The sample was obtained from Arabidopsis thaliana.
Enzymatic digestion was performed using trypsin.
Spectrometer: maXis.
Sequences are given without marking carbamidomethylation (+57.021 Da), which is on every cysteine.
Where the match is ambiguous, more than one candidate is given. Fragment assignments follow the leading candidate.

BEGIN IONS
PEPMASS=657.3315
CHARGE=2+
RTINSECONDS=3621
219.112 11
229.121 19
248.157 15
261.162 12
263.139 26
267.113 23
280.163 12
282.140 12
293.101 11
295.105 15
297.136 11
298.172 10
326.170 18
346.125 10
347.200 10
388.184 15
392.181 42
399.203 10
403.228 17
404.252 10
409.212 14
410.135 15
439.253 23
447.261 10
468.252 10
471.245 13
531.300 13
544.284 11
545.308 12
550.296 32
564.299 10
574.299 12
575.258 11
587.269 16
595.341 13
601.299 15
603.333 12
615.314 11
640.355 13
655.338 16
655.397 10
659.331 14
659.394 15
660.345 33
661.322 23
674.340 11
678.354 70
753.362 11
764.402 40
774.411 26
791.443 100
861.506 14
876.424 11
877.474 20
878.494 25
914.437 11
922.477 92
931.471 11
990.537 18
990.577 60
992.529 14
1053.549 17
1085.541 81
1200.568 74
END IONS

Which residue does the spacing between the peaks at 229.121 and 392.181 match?
The two peaks differ by 163.060; this matches tyrosine (Y), residue mass 163.063.

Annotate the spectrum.
403.228 -> y3; 550.296 -> y4; 678.354 -> y5; 791.443 -> y6; 922.477 -> y7; 1085.541 -> y8; 1200.568 -> y9; 229.121 -> b2; 392.181 -> b3; 660.345 -> y5-H2O; 661.322 -> y5-NH3; 774.411 -> y6-NH3; 410.135 -> int(DYM)

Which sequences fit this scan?
IDYMIQFLDR (prob. 0.99)